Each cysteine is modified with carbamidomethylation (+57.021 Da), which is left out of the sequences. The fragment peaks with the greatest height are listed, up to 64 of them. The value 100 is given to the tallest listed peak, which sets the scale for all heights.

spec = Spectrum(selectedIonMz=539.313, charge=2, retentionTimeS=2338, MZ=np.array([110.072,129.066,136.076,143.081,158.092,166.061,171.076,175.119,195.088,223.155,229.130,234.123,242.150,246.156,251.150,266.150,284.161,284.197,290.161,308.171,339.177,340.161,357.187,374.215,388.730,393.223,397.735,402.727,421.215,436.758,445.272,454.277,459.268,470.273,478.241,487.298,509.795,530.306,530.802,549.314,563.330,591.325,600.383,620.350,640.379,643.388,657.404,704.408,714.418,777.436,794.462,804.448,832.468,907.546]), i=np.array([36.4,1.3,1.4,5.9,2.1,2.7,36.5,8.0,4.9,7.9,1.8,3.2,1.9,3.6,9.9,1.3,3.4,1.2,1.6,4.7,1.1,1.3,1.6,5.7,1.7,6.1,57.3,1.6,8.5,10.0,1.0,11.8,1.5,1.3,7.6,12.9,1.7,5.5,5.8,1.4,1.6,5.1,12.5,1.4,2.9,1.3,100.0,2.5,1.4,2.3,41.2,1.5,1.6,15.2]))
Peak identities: {"y6": 657.404, "y7²⁺": 397.735, "y7": 794.462, "b1": 171.076, "immonium H": 110.072, "y8": 907.546, "y4": 487.298, "y5": 600.383, "y8²⁺": 454.277, "int. LH": 251.150, "b3": 421.215, "y1": 175.119, "int. LH-CO": 223.155, "b4": 478.241, "a3": 393.223, "a1": 143.081, "p-NH3²⁺": 530.802, "y3": 374.215, "p-H2O²⁺": 530.306, "b5": 591.325, "int. HG": 195.088, "int. LHG": 308.171, "y2": 246.156, "b2": 284.161, "y6-NH3": 640.379, "b6": 704.408, "y7-NH3": 777.436, "y1-NH3": 158.092, "int. LQ": 242.150, "y2-NH3": 229.130, "b7": 832.468, "y3-NH3": 357.187, "a5": 563.330, "y4-NH3": 470.273, "b2-H2O": 266.150, "int. GLL": 284.197}
Assignment: [+42.0106]-QLHGLLQAR, confident, 99%
PTMs: acetylation on the N-terminus; Formula: C47H80N16O13; Calculated mass: 1076.6091 Da; Observed mass: 1076.611 Da

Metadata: Species of origin: Homo sapiens. The digest was prepared with trypsin. The fragments were produced by HCD.